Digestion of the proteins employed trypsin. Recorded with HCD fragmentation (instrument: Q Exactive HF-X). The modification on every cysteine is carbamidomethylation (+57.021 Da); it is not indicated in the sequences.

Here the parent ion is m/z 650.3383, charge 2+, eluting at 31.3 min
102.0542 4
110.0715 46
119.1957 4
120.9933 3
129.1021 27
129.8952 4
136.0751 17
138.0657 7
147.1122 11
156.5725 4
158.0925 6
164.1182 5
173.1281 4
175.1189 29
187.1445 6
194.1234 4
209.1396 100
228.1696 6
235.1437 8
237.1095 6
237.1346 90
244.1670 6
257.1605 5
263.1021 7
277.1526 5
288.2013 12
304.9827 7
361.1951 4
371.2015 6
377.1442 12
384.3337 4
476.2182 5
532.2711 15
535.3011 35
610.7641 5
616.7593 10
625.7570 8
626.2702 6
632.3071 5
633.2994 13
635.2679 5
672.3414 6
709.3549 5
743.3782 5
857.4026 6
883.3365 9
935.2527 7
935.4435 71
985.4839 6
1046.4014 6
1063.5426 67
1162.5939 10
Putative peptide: HVKPEEYEIR (99%)
Formula: C58H90N16O18; Monoisotopic mass: 1298.6619 Da; Residues the ladder does not order: P4-E5, E6-E8
Fragment assignments:
mz,ion
175.12,y1
288.20,y2
709.35,y5
935.44,y7
1063.54,y8
532.27,y8^2
1162.59,y9
237.13,b2
158.09,y1-17
209.14,a2
228.17,internal VK
102.05,immonium E
110.07,immonium H
136.08,immonium Y